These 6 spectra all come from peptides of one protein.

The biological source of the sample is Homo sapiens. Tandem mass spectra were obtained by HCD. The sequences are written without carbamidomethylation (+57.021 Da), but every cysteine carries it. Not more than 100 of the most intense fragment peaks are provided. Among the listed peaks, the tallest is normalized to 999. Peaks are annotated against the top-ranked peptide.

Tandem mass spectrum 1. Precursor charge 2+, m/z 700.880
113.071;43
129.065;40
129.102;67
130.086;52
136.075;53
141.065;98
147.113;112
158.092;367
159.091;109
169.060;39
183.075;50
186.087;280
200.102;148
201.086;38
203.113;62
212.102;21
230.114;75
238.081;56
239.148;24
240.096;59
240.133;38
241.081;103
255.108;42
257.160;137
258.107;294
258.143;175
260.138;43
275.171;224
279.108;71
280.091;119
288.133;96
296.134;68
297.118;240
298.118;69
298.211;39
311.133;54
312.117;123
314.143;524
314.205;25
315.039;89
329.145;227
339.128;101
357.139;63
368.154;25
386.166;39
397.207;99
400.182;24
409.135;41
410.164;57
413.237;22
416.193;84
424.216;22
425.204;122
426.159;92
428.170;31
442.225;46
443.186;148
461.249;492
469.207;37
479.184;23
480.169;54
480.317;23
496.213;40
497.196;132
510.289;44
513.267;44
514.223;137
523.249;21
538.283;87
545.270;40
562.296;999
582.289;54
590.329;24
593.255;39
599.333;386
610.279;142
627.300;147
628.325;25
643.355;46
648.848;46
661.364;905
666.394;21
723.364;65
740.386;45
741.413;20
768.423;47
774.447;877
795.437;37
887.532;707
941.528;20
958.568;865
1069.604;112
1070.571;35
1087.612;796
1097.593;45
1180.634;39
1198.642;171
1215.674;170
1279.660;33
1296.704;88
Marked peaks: [(147.113, "y1 +K"), (275.171, "y2 +Q"), (461.249, "y3 +W"), (562.296, "y4 +T"), (661.364, "y5 +V"), (774.447, "y6 +I"), (887.532, "y7 +L"), (958.568, "y8 +A"), (1087.612, "y9 +E"), (1215.674, "y10 +Q"), (186.087, "b2 +NA"), (314.143, "b3 +Q"), (443.186, "b4 +E"), (514.223, "b5 +A"), (740.386, "b7 +LI"), (129.102, "y1-H2O"), (130.086, "y1-NH3"), (257.160, "y2-H2O"), (258.143, "y2-NH3"), (545.270, "y4-NH3"), (643.355, "y5-H2O"), (1069.604, "y9-H2O"), (1198.642, "y10-NH3"), (599.333, "y10-H2O++"), (169.060, "b2-NH3"), (296.134, "b3-H2O"), (297.118, "b3-NH3"), (426.159, "b4-NH3"), (496.213, "b5-H2O"), (497.196, "b5-NH3"), (610.279, "b6-NH3"), (723.364, "b7-NH3"), (158.092, "a2"), (183.075, "internal EA-H2O"), (200.102, "internal AQ"), (201.086, "internal EA"), (230.114, "internal QE-CO"), (240.096, "internal QE-H2O"), (258.107, "internal QE"), (260.138, "internal TW-CO"), (288.133, "internal TW"), (298.211, "internal ALI"), (311.133, "internal AQE-H2O"), (314.205, "internal IVT"), (329.145, "internal AQE"), (400.182, "internal AQEA"), (416.193, "internal TWQ"), (442.225, "internal QEAL"), (159.091, "W immonium")]
Match: NAQEALIVTWQK
Assignment confidence: 99%
Could also be: -

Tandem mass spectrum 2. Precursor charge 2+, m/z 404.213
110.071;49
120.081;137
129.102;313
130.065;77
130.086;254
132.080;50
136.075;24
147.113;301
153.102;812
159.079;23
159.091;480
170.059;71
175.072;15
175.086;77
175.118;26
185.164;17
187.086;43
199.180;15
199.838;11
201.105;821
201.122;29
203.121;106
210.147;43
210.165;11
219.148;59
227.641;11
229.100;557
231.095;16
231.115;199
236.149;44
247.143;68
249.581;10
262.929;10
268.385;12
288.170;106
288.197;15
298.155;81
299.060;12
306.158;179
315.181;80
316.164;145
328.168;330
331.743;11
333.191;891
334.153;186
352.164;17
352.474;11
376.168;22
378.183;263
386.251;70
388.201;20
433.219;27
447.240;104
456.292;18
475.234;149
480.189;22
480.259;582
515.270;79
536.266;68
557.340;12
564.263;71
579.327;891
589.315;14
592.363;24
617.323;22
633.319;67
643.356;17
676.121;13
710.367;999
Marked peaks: [(147.113, "y1 +K"), (333.191, "y2 +W"), (480.259, "y3 +F"), (579.327, "y4 +V"), (710.367, "y5 +M"), (229.100, "b2 +PM"), (328.168, "b3 +V"), (475.234, "b4 +F"), (129.102, "y1-H2O"), (130.086, "y1-NH3"), (315.181, "y2-H2O"), (316.164, "y2-NH3"), (201.105, "a2"), (447.240, "a4"), (203.121, "internal MV-CO"), (219.148, "internal VF-CO"), (231.115, "internal MV"), (247.143, "internal VF"), (306.158, "internal FW-CO"), (334.153, "internal FW"), (378.183, "internal MVF"), (433.219, "internal VFW"), (564.263, "internal MVFW"), (120.081, "F immonium"), (159.091, "W immonium")]
Match: PMVFWK
Assignment confidence: 98%
Could also be: -

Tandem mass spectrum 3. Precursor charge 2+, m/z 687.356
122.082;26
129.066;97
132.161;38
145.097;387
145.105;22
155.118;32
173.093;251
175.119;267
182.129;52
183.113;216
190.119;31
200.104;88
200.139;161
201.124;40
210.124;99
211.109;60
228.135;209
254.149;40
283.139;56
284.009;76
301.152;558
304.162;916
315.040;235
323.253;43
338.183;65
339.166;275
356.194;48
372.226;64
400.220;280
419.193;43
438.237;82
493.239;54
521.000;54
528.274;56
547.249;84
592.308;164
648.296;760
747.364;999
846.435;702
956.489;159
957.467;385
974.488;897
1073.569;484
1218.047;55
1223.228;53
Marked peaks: [(175.119, "y1 +R"), (304.162, "y2 +E"), (419.193, "y3 +D"), (547.249, "y4 +Q"), (648.296, "y5 +T"), (747.364, "y6 +V"), (846.435, "y7 +V"), (974.488, "y8 +Q"), (1073.569, "y9 +V"), (173.093, "b2 +TA"), (301.152, "b3 +Q"), (400.220, "b4 +V"), (528.274, "b5 +Q"), (956.489, "y8-H2O"), (957.467, "y8-NH3"), (592.308, "y10-H2O++"), (283.139, "b3-H2O"), (145.097, "a2"), (372.226, "a4"), (183.113, "internal VT-H2O"), (200.104, "internal AQ"), (200.139, "internal QV-CO"), (201.124, "internal VT"), (228.135, "internal QV"), (356.194, "internal QVQ")]
Match: TAQVQVVTQDER
Assignment confidence: 99%
Could also be: -

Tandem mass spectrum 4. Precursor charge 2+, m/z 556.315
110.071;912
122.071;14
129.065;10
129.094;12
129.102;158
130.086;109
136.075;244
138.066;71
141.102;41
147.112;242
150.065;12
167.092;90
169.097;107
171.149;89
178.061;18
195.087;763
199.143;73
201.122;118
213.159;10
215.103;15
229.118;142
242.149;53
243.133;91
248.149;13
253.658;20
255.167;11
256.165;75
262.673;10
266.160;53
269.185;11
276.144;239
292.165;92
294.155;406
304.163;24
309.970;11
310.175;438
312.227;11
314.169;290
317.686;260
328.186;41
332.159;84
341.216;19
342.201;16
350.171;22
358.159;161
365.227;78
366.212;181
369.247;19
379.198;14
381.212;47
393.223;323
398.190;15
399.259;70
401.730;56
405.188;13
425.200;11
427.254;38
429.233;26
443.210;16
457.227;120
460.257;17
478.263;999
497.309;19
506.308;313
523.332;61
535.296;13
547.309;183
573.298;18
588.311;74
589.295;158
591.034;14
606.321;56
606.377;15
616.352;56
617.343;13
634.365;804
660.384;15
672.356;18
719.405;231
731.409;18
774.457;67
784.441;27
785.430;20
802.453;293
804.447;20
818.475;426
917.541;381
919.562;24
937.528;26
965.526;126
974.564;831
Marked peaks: [(147.112, "y1 +K"), (310.175, "y2 +Y"), (381.212, "y3 +A"), (478.263, "y4 +P"), (606.321, "y5 +Q"), (719.405, "y6 +I"), (818.475, "y7 +V"), (917.541, "y8 +V"), (974.564, "y9 +G"), (195.087, "b2 +HG"), (294.155, "b3 +V"), (393.223, "b4 +V"), (506.308, "b5 +I"), (253.658, "b5++"), (634.365, "b6 +Q"), (317.686, "b6++"), (366.212, "b7++ +P"), (802.453, "b8 +A"), (401.730, "b8++"), (965.526, "b9 +Y"), (129.102, "y1-H2O"), (130.086, "y1-NH3"), (292.165, "y2-H2O"), (460.257, "y4-H2O"), (589.295, "y5-NH3"), (276.144, "b3-H2O"), (616.352, "b6-H2O"), (617.343, "b6-NH3"), (784.441, "b8-H2O"), (785.430, "b8-NH3"), (167.092, "a2"), (266.160, "a3"), (365.227, "a4"), (774.457, "a8"), (937.528, "a9"), (547.309, "parent-H2O++"), (141.102, "internal PA-CO"), (169.097, "internal PA"), (171.149, "internal VV-CO"), (199.143, "internal VV"), (213.159, "internal VI"), (242.149, "internal IQ"), (256.165, "internal GVV"), (312.227, "internal VVI"), (332.159, "internal PAY"), (341.216, "internal VIQ"), (369.247, "internal GVVI"), (110.071, "H immonium"), (136.075, "Y immonium")]
Match: HGVVIQPAYK
Assignment confidence: 99%
Could also be: -

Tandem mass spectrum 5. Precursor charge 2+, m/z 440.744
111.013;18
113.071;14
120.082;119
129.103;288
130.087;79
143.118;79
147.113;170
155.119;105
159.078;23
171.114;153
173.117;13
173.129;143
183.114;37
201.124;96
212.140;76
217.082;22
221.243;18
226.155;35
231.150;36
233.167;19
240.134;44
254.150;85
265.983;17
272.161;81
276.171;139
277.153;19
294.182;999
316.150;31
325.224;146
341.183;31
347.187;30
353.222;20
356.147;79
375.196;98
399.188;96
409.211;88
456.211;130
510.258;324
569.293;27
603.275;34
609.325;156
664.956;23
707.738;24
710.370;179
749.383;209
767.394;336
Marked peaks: [(147.113, "y1 +K"), (294.182, "y2 +F"), (409.211, "y3 +D"), (510.258, "y4 +T"), (609.325, "y5 +V"), (710.370, "y6 +T"), (767.394, "y7 +G"), (171.114, "b2 +LG"), (272.161, "b3 +T"), (129.103, "y1-H2O"), (130.087, "y1-NH3"), (276.171, "y2-H2O"), (277.153, "y2-NH3"), (749.383, "y7-H2O"), (375.196, "y7-H2O++"), (254.150, "b3-H2O"), (353.222, "b4-H2O"), (569.293, "b6-H2O"), (143.118, "a2"), (159.078, "internal GT"), (173.129, "internal TV-CO"), (183.114, "internal TV-H2O"), (201.124, "internal TV"), (217.082, "internal TD"), (316.150, "internal VTD"), (120.082, "F immonium")]
Match: LGTVTDFK
Assignment confidence: 99%
Could also be: -

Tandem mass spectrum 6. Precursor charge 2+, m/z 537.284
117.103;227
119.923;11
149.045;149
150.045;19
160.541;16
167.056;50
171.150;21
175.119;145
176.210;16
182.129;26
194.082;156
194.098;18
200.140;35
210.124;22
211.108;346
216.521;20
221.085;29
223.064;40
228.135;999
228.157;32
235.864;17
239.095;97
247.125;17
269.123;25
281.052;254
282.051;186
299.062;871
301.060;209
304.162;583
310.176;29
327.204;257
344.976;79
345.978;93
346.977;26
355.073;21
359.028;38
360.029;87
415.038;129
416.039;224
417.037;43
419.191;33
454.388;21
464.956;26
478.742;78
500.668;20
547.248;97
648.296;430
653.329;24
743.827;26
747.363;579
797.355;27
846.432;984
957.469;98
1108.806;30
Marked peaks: [(175.119, "y1 +R"), (304.162, "y2 +E"), (419.191, "y3 +D"), (547.248, "y4 +Q"), (648.296, "y5 +T"), (747.363, "y6 +V"), (846.432, "y7 +V"), (228.135, "b2 +VQ"), (327.204, "b3 +V"), (957.469, "y8-NH3"), (478.742, "y8-H2O++"), (210.124, "b2-H2O"), (211.108, "b2-NH3"), (310.176, "b3-NH3"), (200.140, "a2")]
Match: VQVVTQDER
Assignment confidence: 99%
Could also be: -

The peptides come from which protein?
OX-2 membrane glycoprotein (CD200, P41217).

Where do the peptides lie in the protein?
TAQVQVVTQDER (29-40), VQVVTQDER (32-40), NAQEALIVTWQK (55-66), HGVVIQPAYK (82-91), PMVFWK (168-173), LGTVTDFK (219-226).

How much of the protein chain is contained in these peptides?
The peptides include 48 of the 278 residues of the protein (17%).